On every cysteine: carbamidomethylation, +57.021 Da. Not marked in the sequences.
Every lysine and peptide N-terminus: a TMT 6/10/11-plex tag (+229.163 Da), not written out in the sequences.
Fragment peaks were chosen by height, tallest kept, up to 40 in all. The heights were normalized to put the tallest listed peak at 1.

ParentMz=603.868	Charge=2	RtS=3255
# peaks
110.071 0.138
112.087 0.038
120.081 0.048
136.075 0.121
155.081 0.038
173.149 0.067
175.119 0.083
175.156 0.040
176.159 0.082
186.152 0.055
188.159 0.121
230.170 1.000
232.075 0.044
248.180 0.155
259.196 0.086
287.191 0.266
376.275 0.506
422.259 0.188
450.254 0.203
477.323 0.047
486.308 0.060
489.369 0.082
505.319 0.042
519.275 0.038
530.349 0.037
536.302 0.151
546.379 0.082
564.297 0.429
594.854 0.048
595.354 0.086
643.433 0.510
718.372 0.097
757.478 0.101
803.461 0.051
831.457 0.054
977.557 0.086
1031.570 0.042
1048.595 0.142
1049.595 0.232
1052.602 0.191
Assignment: GYNPGLK [confident, 99%]
Monoisotopic mass: 1205.7174 Da
Bonds covered: 6 of 6
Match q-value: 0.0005
Neutral mass: 1205.721 Da
Peptide ends: one end was not made by the enzyme
Residues whose order the peaks leave open: none
Fragment assignments: 136.075 [immonium Y]; 155.081 [internal-PG]; 230.170 [whole tag]; 259.196 [a1]; 287.191 [b1]; 376.275 [y1]; 422.259 [a2]; 450.254 [b2]; 536.302 [a3]; 546.379 [y3]; 564.297 [b3]; 594.854 [parent-18(2+)]; 595.354 [parent-17(2+)]; 643.433 [y4]; 718.372 [b5]; 757.478 [y5]; 803.461 [a6]; 831.457 [b6]

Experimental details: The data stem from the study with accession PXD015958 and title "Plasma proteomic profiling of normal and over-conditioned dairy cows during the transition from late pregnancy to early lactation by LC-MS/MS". Species: Bos taurus. Experimental condition: strain: Holstein; material: blood plasma. For digestion, trypsin was used. Measurements were performed with Q Exactive Plus as the instrument.